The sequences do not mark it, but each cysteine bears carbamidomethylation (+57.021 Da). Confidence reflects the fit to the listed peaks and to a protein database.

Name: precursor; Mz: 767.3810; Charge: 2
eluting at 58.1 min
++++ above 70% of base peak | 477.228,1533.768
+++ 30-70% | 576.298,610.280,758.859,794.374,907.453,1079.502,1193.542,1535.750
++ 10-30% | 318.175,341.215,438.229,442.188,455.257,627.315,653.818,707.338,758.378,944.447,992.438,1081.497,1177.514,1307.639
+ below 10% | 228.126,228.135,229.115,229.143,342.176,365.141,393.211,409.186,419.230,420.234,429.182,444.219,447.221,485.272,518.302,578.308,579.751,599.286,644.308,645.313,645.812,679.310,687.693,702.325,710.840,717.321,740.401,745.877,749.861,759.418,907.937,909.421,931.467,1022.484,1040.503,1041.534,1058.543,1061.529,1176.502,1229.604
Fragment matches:
* 477.228 = y4
* 576.298 = y5 +V
* 707.338 = y6 +M
* 794.374 = y7 +S
* 907.453 = y8 +I
* 1022.484 = y9 +D
* 1079.502 = y10 +G
* 1193.542 = y11 +N
* 653.818 = y12++ +L
* 710.840 = y13++ +N
* 228.135 = b2 +LN
* 341.215 = b3 +L
* 455.257 = b4 +N
* 627.315 = b6 +GD
* 740.401 = b7 +I
* 1176.502 = y11-NH3
* 645.313 = y12-NH3++
* 702.325 = y13-NH3++
* 438.229 = b4-NH3
* 610.280 = b6-NH3
* 1040.503 = b10-NH3
* 758.378 = precursor-H2O++
* 758.859 = precursor-NH3++
* 342.176 = internal NLN
* 645.812 = y12-NH3++ isotope
Suggested sequence: LNLNGDISMVSENK, 99%
Mods: none
Chemical formula: C63H108N18O24S
Precursor error: -2.0 ppm
Intensity explained: 55%
Bonds covered: 10 of 13
Neutral mass: 1532.747 Da

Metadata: Sampled organism(s): Flavobacterium johnsoniae. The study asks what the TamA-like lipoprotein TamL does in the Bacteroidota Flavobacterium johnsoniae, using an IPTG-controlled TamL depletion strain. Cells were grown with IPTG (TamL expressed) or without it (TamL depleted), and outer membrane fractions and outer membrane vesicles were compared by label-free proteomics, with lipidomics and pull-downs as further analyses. Sample details: medium: CYE medium. Enzymatic digestion was performed using trypsin. Instrument | timsTOF Pro.